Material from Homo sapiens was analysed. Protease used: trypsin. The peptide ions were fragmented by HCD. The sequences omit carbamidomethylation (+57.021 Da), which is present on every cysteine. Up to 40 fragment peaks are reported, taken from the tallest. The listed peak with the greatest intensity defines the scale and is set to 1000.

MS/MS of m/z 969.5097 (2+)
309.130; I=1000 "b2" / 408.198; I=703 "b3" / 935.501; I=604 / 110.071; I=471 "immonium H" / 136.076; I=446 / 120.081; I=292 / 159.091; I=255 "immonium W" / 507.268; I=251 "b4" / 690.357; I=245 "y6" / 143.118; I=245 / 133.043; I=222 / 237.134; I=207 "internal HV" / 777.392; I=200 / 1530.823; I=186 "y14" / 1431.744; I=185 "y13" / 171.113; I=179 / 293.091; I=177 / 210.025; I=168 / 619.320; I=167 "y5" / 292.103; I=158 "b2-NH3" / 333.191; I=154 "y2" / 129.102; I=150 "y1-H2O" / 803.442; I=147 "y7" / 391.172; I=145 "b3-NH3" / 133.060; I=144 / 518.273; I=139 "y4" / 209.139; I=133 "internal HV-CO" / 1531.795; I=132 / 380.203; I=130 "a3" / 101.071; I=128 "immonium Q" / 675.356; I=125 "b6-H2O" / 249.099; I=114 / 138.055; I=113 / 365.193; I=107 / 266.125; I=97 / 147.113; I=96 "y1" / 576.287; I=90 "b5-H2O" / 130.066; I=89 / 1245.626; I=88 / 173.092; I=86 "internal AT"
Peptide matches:
1. [+43.0058]-QHVVSVEEALLATGQWK | high
Mods: carbamylation on the N-terminus
Formula: C86H136N24O27
Theoretical neutral mass: 1937.0007 Da
Share of listed intensity explained: 61%
Backbone bonds with an ion: 9 of 16
Protein: Thrombospondin-1 (THBS1, P07996)
Position in protein: 138-154
Protein's organism: Homo sapiens
Precursor neutral mass: 1937.005 Da
Order not fixed by the main ion series: Q1-H2, S5-L10, G14-Q15